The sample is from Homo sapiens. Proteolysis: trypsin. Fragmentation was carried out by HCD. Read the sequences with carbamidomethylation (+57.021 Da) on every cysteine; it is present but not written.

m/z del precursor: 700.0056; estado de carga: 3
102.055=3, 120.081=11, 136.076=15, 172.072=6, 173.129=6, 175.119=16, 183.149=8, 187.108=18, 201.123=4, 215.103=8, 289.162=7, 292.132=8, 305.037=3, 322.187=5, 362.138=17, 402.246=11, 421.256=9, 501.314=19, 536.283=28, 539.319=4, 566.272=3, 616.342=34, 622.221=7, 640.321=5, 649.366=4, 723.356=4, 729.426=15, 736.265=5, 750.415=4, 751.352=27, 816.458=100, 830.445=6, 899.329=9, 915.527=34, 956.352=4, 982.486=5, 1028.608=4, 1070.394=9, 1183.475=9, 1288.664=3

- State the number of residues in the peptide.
  The peptide has 18 residues.

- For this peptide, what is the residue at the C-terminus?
  R, that is, arginine.

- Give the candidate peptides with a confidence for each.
  #1 DVM[+15.9949]MENYGNLVSLDVLNR (prob. 95%)

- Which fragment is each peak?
  816.458,y7
915.527,y8
616.342,y5
501.314,y4
187.108,a2
362.138,b3
175.119,y1
136.076,imm Y
729.426,y6
402.246,y3
1183.475,b10
899.329,b7
1070.394,b9
215.103,b2
289.162,y2
622.221,b5
173.129,internal SL-CO
172.072,internal GN
736.265,b6
1028.608,y9
956.352,b8
201.123,internal SL
102.055,imm E

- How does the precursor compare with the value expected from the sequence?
  With a calculated m/z of 700.0030, the error comes to +3.8 ppm.

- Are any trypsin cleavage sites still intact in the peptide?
  No missed cleavages.